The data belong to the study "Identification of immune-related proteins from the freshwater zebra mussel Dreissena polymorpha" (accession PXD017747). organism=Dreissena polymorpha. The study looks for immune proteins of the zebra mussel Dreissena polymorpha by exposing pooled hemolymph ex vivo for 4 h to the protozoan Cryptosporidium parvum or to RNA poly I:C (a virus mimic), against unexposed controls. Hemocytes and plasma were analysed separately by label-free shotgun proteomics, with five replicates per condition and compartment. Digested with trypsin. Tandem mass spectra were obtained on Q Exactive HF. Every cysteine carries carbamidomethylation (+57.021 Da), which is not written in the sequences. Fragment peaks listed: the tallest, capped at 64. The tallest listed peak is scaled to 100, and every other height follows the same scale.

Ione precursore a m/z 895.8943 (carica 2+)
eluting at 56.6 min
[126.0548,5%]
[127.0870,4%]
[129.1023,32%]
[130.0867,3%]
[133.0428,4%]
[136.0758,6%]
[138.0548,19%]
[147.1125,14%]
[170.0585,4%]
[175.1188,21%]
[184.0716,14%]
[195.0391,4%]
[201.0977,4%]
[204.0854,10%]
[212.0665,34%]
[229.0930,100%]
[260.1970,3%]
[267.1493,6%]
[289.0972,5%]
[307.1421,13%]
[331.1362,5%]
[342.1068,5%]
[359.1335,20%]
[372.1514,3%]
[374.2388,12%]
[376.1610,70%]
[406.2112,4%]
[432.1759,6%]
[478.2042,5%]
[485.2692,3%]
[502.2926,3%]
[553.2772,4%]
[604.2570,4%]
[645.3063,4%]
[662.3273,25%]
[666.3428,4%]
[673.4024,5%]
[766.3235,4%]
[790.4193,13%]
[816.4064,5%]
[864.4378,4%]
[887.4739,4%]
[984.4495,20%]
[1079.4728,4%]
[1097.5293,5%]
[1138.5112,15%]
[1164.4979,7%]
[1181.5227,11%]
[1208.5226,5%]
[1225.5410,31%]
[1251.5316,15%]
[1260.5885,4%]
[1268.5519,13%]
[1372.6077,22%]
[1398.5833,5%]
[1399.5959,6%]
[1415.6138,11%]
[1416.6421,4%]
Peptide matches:
1. NNFFSGCMK[+43.0058]CQNLK	more likely than not, 75%
Annotation: {"y1-H2O": 129.1023, "y1-NH3": 130.0867, "imm C(cam)": 133.0428, "y1": 147.1125, "a2": 201.0977, "b2-NH3": 212.0665, "b2": 229.0930, "y2": 260.1970, "internal-CQ": 289.0972, "b3-NH3": 359.1335, "y3": 374.2388, "b3": 376.1610, "y4-NH3": 485.2692, "y4": 502.2926, "y5-NH3": 645.3063, "y5": 662.3273, "y6-NH3": 816.4064, "y9-NH3": 1164.4979, "y9": 1181.5227, "y10-NH3": 1251.5316, "y10": 1268.5519, "y11-NH3": 1398.5833, "y11-NH3 M+1": 1399.5959, "y11": 1415.6138}